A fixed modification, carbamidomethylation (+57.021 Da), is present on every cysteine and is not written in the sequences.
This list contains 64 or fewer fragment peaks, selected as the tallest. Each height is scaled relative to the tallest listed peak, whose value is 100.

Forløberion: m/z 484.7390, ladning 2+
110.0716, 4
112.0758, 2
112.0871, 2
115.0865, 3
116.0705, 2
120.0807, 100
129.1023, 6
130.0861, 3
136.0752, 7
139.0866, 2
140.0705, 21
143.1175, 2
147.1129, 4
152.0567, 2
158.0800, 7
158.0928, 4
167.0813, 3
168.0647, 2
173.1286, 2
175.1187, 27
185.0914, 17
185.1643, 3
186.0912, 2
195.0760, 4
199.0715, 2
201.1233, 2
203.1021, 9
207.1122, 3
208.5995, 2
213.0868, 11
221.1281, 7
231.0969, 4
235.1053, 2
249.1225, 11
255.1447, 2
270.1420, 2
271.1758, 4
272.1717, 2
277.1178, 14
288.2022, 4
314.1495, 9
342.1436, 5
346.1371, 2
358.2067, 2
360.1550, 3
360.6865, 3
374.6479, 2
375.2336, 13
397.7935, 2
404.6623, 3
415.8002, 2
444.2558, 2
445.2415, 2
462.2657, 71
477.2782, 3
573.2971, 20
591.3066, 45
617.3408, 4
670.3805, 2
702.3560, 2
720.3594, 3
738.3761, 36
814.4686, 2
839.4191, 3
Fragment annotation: 175.12 is y1 +R, 288.20 is y2 +L, 375.23 is y3 +S, 462.27 is y4 +S, 591.31 is y5 +E, 738.38 is y6 +F, 839.42 is y7 +T, 231.10 is b2 +ET, 158.09 is y1-NH3, 271.18 is y2-NH3, 358.21 is y3-NH3, 444.26 is y4-H2O, 445.24 is y4-NH3, 573.30 is y5-H2O, 720.36 is y6-H2O, 360.69 is y6-H2O^2, 213.09 is b2-H2O, 360.16 is b3-H2O, 203.10 is a2, 173.13 is int(SL-CO), 201.12 is int(SL), 221.13 is int(TF-CO), 249.12 is int(TF), 277.12 is int(FE), 112.09 is immonium R-NH3, 120.08 is immonium F
Interpretation: ETFESSLR
Reliability: almost certain
Alternative assignments: n/a
Modifications: none; Chemical formula: C41H65N11O16; Precursor error: +2.4 ppm; Share of listed intensity explained: 74%; Backbone bonds with an ion: 7 of 7; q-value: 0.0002; Stretches of unproven order: none

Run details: The peptides come from proteins digested with trypsin. Instrument: Q Exactive, HCD.